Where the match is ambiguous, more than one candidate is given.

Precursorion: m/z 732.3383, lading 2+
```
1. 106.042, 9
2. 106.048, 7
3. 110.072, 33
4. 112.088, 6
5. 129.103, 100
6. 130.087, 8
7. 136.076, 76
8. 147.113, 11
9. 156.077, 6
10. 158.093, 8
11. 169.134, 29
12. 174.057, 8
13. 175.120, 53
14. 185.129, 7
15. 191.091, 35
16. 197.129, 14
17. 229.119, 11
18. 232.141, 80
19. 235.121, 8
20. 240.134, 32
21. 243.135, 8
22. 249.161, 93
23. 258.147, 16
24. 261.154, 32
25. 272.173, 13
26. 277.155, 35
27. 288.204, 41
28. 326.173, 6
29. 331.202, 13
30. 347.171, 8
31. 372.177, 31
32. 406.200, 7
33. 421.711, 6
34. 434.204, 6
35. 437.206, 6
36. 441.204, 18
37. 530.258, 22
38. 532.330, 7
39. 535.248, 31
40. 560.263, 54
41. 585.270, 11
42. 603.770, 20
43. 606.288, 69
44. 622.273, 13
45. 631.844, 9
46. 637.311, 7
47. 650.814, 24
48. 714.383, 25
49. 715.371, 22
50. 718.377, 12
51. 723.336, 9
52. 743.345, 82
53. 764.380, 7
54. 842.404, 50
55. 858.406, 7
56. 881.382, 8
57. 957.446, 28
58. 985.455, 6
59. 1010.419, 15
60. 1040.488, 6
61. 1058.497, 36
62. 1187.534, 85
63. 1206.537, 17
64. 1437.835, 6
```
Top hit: YLETDVHATSDGR (99%)
Calculated mass: 1462.6688 Da
Share of listed intensity explained: 57%
Cleavages seen: 12 of 12
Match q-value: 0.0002
Source protein: Glycerophosphoryl diester phosphodiesterase (ugpQ1, A0ABY3YT20)
Position in protein: 53-65
Species: Streptomyces rimosus
Neutral mass: 1462.662 Da
Fragment annotation: y1 175.120, y2 232.141, y3 347.171, y4 434.204, y5 535.248, y6 606.288, y7 743.345, y7++ 372.177, y8 842.404, y8++ 421.711, y9 957.446, y10 1058.497, y11 1187.534, y12++ 650.814, b2 277.155, b3 406.200, b5 622.273, b7 858.406, y1-NH3 158.093, y10-H2O 1040.488, y11-H2O++ 585.270, a2 249.161, precursor-H2O++ 723.336, internal LE 243.135, imm. H 110.072, imm. R-NH3 112.088, imm. Y 136.076

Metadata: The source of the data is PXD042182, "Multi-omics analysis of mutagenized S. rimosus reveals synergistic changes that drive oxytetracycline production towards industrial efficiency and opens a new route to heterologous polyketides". Sample from Streptomyces rimosus subsp. rimosus. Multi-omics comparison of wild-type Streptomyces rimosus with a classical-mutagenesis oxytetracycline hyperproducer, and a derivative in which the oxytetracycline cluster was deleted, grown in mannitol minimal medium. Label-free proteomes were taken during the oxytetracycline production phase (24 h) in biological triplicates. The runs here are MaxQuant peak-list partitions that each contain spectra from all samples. Sample conditions: material: cells. Digestion enzyme: trypsin. The spectra were recorded on Q Exactive HF. Charge deconvolution was applied to those fragments whose charge was readable.